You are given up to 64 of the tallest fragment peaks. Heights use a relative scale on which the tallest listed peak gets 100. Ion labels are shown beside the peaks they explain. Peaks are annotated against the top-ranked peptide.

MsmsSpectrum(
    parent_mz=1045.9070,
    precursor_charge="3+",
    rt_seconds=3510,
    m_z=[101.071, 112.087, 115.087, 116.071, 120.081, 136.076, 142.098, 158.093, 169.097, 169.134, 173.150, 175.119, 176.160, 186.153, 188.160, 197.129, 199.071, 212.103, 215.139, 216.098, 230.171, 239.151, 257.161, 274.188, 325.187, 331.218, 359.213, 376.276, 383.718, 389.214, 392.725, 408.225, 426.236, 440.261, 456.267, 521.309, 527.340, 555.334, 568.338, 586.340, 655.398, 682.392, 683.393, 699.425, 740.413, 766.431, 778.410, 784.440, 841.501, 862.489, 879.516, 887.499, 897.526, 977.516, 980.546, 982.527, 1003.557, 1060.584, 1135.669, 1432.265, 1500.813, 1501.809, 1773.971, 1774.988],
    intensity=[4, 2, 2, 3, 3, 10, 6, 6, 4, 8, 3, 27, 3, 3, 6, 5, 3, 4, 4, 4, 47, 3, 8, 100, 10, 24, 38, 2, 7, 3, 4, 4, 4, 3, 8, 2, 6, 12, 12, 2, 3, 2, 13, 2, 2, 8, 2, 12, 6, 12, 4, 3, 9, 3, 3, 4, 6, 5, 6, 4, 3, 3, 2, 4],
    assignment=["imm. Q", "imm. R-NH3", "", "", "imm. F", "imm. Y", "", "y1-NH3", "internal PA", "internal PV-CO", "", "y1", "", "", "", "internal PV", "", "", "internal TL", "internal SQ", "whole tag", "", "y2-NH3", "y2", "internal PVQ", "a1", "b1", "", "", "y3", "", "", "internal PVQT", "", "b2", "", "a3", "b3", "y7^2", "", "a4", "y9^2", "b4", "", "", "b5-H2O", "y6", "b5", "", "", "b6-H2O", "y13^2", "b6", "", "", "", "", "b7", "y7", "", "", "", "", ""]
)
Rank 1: (+229.16)-EPVQTLYSQSPALELDK(+229.16)FLEDVR
Estimated probability: 99%
Formula: C136[13C]8H229N31[15N]2O44
Precursor error: +2.8 ppm
Matched intensity: 78%
Bonds covered: 14 of 22
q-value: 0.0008

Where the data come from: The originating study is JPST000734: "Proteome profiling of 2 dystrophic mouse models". The sample was taken from Mus musculus. Recorded for this sample: strain: C57BL/6 background; material: tibialis anterior muscle; health: mixed: healthy and Duchenne muscular dystrophy models; time: 80 weeks of age; multiplexed genotypes: wild type, mdx, mdx52 (3 mice each); fraction: IEF fraction 29. The sample was digested using trypsin. Fragmentation was carried out by HCD, with Q Exactive as the instrument.